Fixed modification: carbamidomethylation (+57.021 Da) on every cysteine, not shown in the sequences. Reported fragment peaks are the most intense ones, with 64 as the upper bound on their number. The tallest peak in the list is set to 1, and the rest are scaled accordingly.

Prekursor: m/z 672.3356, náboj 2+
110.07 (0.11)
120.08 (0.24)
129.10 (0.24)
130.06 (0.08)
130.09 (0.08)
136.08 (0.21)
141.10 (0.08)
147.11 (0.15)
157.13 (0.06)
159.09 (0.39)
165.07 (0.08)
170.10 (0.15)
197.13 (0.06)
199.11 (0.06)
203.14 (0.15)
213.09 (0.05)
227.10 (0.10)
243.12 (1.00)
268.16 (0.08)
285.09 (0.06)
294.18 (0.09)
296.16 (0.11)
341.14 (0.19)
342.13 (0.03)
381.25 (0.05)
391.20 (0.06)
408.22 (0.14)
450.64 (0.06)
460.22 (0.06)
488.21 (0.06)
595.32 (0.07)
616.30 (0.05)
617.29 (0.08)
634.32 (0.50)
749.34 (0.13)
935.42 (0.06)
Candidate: (-17.03)-QLALWDPENFK (very strong, 99%)
Modifications: cyclisation to pyroglutamate on the N-terminus
Chemical formula: C64H90N14O18
Mass error: +0.7 ppm
Explained intensity: 57%
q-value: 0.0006
Precursor neutral mass: 1342.657 Da
Residues the ladder does not order: Q1-A3, P7-E8
Ion assignments:
  147.11 y1
  294.18 y2
  408.22 y3
  634.32 y5
  749.34 y6
  935.42 y7
  296.16 b3
  595.32 b5
  129.10 y1-H2O
  130.09 y1-NH3
  391.20 y3-NH3
  617.29 y5-NH3
  197.13 a2
  268.16 a3
  199.11 internal PE-CO
  213.09 internal DP
  227.10 internal PE
  341.14 internal PEN
  342.13 internal DPE
  488.21 internal PENF
  120.08 immonium F
  159.09 immonium W

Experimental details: Source species: Equus caballus. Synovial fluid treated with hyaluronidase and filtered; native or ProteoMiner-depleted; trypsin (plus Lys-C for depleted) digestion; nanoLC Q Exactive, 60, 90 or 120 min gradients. Experimental condition: material: synovial fluid; extract: ProteoMiner depleted. The sample was digested using trypsin. The spectra were recorded on Q Exactive.